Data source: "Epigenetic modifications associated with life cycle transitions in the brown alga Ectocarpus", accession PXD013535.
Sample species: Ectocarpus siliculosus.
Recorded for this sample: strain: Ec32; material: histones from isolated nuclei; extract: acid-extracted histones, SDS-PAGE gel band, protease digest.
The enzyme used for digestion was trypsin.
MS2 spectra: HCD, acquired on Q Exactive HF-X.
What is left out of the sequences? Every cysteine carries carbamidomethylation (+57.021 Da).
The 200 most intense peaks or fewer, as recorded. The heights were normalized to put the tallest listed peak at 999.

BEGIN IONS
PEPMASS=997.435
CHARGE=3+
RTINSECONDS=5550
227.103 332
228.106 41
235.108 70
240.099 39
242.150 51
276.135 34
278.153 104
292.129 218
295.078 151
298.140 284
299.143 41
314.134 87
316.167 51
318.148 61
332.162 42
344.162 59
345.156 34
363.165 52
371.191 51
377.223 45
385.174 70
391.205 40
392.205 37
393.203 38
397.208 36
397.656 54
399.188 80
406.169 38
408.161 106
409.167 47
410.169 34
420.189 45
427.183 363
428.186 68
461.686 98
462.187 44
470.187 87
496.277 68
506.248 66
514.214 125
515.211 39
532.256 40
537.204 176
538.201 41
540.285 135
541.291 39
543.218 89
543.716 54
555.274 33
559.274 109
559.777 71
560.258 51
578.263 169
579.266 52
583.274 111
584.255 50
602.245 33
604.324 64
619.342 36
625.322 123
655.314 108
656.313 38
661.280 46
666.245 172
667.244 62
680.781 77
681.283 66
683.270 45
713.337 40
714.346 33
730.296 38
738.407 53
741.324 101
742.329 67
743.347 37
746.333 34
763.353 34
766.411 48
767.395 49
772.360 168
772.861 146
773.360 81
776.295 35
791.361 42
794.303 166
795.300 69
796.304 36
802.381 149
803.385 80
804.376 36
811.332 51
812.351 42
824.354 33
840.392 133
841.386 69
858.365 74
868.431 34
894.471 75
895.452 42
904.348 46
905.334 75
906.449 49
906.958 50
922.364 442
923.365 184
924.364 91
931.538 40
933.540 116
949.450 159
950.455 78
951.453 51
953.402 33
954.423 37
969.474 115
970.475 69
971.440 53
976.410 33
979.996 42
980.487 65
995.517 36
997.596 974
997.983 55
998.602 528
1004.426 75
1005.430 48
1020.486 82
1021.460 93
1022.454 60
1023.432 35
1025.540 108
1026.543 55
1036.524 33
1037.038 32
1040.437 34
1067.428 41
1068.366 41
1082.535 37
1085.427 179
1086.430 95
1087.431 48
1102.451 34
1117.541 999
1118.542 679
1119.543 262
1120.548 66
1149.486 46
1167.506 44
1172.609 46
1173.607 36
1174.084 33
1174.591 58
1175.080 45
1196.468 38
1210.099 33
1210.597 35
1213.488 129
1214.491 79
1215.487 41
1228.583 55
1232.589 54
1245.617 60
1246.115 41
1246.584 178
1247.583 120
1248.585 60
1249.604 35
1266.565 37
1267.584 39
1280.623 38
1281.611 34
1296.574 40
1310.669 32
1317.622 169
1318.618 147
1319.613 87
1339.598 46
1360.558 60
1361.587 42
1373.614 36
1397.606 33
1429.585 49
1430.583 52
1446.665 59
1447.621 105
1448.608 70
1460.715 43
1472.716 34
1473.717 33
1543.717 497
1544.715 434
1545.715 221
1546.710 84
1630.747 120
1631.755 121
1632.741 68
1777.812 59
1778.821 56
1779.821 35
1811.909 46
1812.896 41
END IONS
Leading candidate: M[Oxidation]M[Oxidation]LEEQQYQFSPEAEPAFFDYVMK
Certainty: almost certain
Elemental formula: C135H192N28O43S3
Theoretical neutral mass: 2989.2860 Da
Explained intensity: 61%
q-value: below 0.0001
Protein: CbbX (cbbX, D1J7C8)
Organism: Ectocarpus siliculosus
Neutral mass: 2989.283 Da
Residues the ladder does not order: M23-K24
Fragment matches: 227.103 is int PE | 228.106 is int PE isotope | 235.108 is int FS | 276.135 is int QF | 278.153 is y2 | 292.129 is int QY | 295.078 is b2 | 298.140 is int PEA | 299.143 is int PEA isotope | 314.134 is int SPE | 316.167 is int PAF | 332.162 is int FSP | 344.162 is b3-CH4SO | 345.156 is int QFS-H2O | 363.165 is int QFS | 377.223 is y3 | 385.174 is int SPEA | 408.161 is b3 | 409.167 is b3 isotope | 410.169 is int FFD | 420.189 is int QQY | 427.183 is int PEAE | 428.186 is int PEAE isotope | 515.211 is int EEQQ | 537.204 is b4 | 540.285 is y4 | 541.291 is y4 isotope | 559.274 is y9^2 | 559.777 is y9^2 isotope | 578.263 is int PAFFD | 579.266 is int PAFFD isotope | 655.314 is y5 | 656.313 is y5 isotope | 666.245 is b5 | 667.244 is b5 isotope | 741.324 is int PAFFDY | 742.329 is int PAFFDY isotope | 763.353 is y13-H2O^2 | 772.360 is y13^2 | 772.861 is y13^2 isotope | 773.360 is y13^2 2nd isotope | 776.295 is b6-H2O | 794.303 is b6 | 795.300 is b6 isotope | 796.304 is b6 2nd isotope | 802.381 is y6 | 803.385 is y6 isotope | 858.365 is b7-CH4SO | 904.348 is b7-H2O | 905.334 is b7-NH3 | 922.364 is b7 | 923.365 is b7 isotope | 924.364 is b7 2nd isotope | 949.450 is y7 | 950.455 is y7 isotope | 951.453 is y7 2nd isotope | 1020.486 is y8 | 1067.428 is b8-H2O | 1085.427 is b8 | 1086.430 is b8 isotope | 1087.431 is b8 2nd isotope | 1117.541 is y9 | 1118.542 is y9 isotope | 1119.543 is y9 2nd isotope | 1120.548 is y9 3rd isotope | 1149.486 is b9-CH4SO | 1196.468 is b9-NH3 | 1213.488 is b9 | 1214.491 is b9 isotope | 1215.487 is b9 2nd isotope | 1228.583 is y10-H2O | 1246.584 is y10 | 1247.583 is y10 isotope | 1248.585 is y10 2nd isotope | 1317.622 is y11 | 1318.618 is y11 isotope | 1319.613 is y11 2nd isotope | 1360.558 is b10 | 1429.585 is b11-H2O | 1430.583 is b11-H2O isotope | 1446.665 is y12 | 1543.717 is y13 | 1544.715 is y13 isotope | 1545.715 is y13 2nd isotope | 1546.710 is y13 3rd isotope | 1630.747 is y14 | 1631.755 is y14 isotope | 1777.812 is y15 | 1778.821 is y15 isotope | 1779.821 is y15 2nd isotope